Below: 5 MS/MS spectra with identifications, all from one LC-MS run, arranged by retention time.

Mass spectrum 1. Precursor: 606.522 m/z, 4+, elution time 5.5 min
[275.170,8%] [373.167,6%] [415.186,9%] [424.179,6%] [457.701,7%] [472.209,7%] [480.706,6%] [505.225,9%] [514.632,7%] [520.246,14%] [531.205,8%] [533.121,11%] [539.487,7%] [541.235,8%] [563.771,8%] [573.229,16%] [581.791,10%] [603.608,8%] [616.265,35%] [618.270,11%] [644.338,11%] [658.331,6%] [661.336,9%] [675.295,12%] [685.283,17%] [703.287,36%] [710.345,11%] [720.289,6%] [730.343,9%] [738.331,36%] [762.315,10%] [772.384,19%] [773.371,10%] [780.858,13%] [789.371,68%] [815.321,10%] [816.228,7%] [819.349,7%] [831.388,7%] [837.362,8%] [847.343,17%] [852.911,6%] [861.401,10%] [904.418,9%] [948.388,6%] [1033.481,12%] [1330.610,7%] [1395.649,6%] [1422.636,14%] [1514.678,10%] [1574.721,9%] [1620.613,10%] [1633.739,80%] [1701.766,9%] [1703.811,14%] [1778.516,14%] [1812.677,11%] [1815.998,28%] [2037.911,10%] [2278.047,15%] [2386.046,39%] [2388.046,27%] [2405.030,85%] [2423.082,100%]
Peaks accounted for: 275.170 = y2, 373.167 = int(KED), 415.186 = b3, 424.179 = b9²⁺, 472.209 = b4, 541.235 = b5-H2O, 616.265 = b6, 661.336 = y5, 675.295 = a7, 685.283 = b7-H2O, 703.287 = b7, 738.331 = y12²⁺, 772.384 = y6-NH3, 819.349 = a9, 847.343 = b9, 904.418 = y16²⁺, 948.388 = b10, 1033.481 = y8, 1633.739 = y14
Best hit: EREGSGSSGTGEQKEDQKEEKQ (confidence 90%)

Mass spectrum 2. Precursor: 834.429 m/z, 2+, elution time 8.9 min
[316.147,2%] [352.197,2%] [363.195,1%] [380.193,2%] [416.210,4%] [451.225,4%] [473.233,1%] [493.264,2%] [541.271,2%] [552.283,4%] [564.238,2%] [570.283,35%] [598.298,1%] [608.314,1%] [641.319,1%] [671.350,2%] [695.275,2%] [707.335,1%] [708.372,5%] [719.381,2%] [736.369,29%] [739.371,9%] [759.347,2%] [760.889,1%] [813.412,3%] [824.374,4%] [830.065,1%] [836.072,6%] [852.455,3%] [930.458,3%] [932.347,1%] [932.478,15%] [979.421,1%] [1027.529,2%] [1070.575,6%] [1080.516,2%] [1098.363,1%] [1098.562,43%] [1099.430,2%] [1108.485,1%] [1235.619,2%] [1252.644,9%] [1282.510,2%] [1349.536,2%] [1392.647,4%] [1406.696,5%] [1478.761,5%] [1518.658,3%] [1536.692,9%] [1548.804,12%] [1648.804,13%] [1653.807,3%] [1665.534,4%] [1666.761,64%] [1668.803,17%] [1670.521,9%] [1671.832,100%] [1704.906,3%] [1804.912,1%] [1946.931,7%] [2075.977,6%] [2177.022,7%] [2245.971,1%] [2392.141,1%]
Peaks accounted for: 380.193 = int(PGPGA), 416.210 = y5, 451.225 = int(PQQP), 473.233 = y6, 541.271 = b10-NH3²⁺, 552.283 = y7-H2O, 570.283 = y7, 608.314 = b5, 641.319 = y8, 708.372 = a6, 736.369 = b6, 739.371 = b15²⁺, 930.458 = b8, 932.478 = y11, 1027.529 = b9, 1098.562 = b10, 1235.619 = b12-NH3, 1252.644 = b12, 1406.696 = b14, 1548.804 = b16
Best hit: RPEPQQPPPAPGPGAAT (confidence 99%)

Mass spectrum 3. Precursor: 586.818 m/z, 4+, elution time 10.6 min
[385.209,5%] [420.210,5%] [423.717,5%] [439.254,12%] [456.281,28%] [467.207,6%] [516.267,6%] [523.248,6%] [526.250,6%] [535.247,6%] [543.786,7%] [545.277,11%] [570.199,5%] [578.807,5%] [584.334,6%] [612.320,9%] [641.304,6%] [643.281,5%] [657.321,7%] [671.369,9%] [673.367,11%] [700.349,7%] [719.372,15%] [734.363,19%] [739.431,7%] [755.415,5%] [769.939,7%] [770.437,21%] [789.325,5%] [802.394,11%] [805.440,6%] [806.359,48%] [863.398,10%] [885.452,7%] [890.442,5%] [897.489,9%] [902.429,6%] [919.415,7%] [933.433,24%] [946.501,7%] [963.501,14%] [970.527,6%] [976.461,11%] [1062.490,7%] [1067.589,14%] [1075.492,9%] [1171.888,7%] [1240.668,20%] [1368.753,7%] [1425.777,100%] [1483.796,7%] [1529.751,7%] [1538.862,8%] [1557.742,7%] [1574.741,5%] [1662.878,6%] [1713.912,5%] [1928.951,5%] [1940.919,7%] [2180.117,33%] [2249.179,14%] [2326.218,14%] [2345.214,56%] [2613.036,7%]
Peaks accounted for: 456.281 = y4, 612.320 = y11-NH3²⁺, 671.369 = y6, 769.939 = y14²⁺, 770.437 = y7, 789.325 = b6-NH3, 806.359 = b6, 902.429 = b7-NH3, 970.527 = y9, 976.461 = b8, 1240.668 = y11, 1368.753 = y12, 1425.777 = y13, 1538.862 = y14, 1557.742 = b13-NH3
Best hit: YLREEDIGKNRAEVSQPRLA (confidence 90%)

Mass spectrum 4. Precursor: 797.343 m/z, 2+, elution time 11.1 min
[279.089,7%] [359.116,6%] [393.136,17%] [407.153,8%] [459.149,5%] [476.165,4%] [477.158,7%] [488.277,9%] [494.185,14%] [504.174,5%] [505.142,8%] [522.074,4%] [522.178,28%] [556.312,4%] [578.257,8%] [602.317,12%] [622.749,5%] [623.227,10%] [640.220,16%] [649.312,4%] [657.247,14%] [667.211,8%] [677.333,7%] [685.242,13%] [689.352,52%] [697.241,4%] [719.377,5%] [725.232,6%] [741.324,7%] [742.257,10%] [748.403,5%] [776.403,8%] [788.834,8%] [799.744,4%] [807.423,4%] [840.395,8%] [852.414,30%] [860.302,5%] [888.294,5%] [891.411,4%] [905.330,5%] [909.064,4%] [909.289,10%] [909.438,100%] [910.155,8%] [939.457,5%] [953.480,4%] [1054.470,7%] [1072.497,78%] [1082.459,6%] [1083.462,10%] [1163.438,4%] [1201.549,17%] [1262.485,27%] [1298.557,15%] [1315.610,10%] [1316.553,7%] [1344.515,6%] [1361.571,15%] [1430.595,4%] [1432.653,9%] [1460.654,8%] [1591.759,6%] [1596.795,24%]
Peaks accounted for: 359.116 = int(DNE), 393.136 = b3, 407.153 = int(NEY), 488.277 = y4, 494.185 = a4, 504.174 = b4-H2O, 522.178 = b4, 602.317 = y5, 622.749 = b10-H2O²⁺, 623.227 = b10-NH3²⁺, 657.247 = a5, 685.242 = b5, 689.352 = y6, 725.232 = b6-NH3, 742.257 = b6, 788.834 = precursor-NH3²⁺, 852.414 = y7, 888.294 = b7-NH3, 891.411 = y8-H2O, 905.330 = b7, 909.438 = y8, 1054.470 = y9-H2O, 1072.497 = y9, 1201.549 = y10, 1262.485 = b10, 1298.557 = y11-NH3, 1315.610 = y11, 1344.515 = b11-NH3, 1361.571 = b11, 1430.595 = y12, 1460.654 = b12
Best hit: YDNEYGYSNRVVD (confidence 99%)

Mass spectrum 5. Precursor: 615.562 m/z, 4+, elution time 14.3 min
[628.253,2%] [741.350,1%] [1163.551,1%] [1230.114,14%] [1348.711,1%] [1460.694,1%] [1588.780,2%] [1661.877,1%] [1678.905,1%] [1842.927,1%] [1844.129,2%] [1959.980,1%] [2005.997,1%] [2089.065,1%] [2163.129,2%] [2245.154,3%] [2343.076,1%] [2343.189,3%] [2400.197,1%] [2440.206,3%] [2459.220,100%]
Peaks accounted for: 741.350 = b6, 1230.114 = precursor²⁺, 1348.711 = b11-NH3, 1588.780 = y13-NH3, 1661.877 = b14-NH3, 1678.905 = b14, 2089.065 = y17, 2163.129 = b18, 2245.154 = y18, 2343.189 = y19-NH3, 2459.220 = precursor
Best hit: [+42.0106]-GDREQLLQRARLAEQAERYD (confidence 90%)

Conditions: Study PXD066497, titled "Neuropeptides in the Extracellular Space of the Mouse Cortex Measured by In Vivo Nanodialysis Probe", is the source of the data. Taxon: Mus musculus. Dialysate: collected in capillaries, C18 ZipTip cleanup. Tissue: three-step extraction (water, acidified acetone, 0.25% formic acid). nanoElute C18 column (75 µm x 150 mm), 0.1% formic acid/acetonitrile gradient, timsTOF Pro, DDA-PASEF or PRM-PASEF. Peptides analyzed as is, no protease digest. MS instrument: timsTOF Pro.